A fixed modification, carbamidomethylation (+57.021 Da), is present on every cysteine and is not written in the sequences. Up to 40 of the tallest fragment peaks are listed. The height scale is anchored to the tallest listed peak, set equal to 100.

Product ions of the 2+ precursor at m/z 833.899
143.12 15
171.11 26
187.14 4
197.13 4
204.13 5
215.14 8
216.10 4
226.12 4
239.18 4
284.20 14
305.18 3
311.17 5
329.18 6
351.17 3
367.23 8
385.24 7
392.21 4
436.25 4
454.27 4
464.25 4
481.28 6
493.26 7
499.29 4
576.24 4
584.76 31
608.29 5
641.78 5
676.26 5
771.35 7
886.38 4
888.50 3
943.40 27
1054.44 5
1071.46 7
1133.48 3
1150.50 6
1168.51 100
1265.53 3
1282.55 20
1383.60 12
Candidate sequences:
#1 AVLTNPQGDYDTSTGK (99%)
Mods: none
Molecular formula: C70H111N19O28
Monoisotopic mass: 1665.7846 Da
Backbone bonds with an ion: 13 of 15
From protein: Complement C1q subcomponent subunit C (C1QC, P02747)
Protein's organism: Homo sapiens
Explained peaks: 1168.51 y11, 584.76 y11++, 943.40 y9, 171.11 b2, 1282.55 y12, 143.12 a2, 284.20 b3, 1383.60 y13, 367.23 b4-H2O, 215.14 LT internal, 771.35 y7, 493.26 y5, 385.24 b4, 1071.46 y10, 481.28 b5-H2O, 329.18 LTN internal, 1150.50 y11-H2O, 204.13 y2, 676.26 PQGDYD internal, 311.17 LTN-H2O internal, 641.78 y12++, 1054.44 y10-NH3, 608.29 y6, 886.38 y8, 216.10 TN internal, 187.14 LT-CO internal, 576.24 y11-NH3++, 392.21 y4, 197.13 LT-H2O internal, 499.29 b5, 226.12 PQ internal, 305.18 y3, 1265.53 y12-NH3

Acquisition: Sample organism: Homo sapiens. MS2 fragmentation method: HCD.